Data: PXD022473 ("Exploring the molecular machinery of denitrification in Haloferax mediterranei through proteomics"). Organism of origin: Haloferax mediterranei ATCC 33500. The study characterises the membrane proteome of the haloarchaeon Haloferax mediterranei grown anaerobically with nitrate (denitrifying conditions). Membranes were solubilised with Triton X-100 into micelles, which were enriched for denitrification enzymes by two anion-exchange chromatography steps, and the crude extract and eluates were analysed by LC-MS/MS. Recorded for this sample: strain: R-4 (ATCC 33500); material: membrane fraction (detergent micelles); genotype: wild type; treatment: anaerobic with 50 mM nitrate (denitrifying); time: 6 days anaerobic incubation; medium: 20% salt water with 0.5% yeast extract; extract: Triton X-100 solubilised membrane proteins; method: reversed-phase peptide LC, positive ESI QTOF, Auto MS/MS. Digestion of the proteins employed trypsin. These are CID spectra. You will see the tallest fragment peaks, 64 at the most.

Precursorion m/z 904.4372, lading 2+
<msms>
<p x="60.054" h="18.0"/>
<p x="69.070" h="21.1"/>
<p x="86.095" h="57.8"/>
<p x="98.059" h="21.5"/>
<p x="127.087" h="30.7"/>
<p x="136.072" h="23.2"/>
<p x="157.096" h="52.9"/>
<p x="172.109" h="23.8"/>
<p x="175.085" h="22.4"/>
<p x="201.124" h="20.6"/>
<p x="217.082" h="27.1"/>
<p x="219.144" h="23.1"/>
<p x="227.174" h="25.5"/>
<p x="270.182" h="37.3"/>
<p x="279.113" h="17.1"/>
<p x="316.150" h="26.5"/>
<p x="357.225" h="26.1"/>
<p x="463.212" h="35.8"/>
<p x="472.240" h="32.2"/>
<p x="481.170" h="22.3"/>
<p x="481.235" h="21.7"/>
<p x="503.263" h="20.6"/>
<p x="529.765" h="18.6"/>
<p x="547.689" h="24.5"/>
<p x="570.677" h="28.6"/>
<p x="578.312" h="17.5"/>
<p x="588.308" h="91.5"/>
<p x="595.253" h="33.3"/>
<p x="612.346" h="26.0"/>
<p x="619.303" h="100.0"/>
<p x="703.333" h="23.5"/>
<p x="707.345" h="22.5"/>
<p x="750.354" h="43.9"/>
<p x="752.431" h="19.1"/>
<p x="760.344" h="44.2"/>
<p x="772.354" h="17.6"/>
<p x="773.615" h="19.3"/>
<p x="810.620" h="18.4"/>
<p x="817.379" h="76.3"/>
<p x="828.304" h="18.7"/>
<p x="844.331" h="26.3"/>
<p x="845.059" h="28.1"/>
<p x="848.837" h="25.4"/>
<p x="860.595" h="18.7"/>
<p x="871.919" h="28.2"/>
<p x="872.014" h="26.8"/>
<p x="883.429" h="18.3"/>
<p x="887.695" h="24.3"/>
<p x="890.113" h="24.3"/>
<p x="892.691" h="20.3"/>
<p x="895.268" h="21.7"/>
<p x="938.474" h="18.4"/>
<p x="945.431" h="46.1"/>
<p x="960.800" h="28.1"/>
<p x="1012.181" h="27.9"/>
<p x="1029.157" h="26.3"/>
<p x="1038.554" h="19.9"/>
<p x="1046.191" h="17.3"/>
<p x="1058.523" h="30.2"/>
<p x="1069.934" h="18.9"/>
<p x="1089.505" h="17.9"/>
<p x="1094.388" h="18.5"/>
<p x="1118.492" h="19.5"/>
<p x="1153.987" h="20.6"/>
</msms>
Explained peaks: imm L/I (86.10), b1 (157.10), b2 (270.18), internal-ISD (316.15), b4 (472.24), internal-SDFM (481.17), y11++ (529.77), y6 (588.31), b5 (619.30), y7 (703.33), b6 (750.35), y8 (760.34), y9 (817.38), y10 (945.43), y11 (1058.52)
Ranked matches:
#1 (carb)-IISDFMIQGGDPTGTGR (90%)
Calculated mass: 1806.8570 Da | Precursor mass error: +1.5 ppm | Matched intensity: 39% | Backbone bonds with an ion: 10 of 16 | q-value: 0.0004 | From protein: peptidylprolyl isomerase (ppiB, I3R6V1) | Residues: 65-81 | Taxon: Haloferax mediterranei | Residues the ladder does not order: S3-D4, P12-R17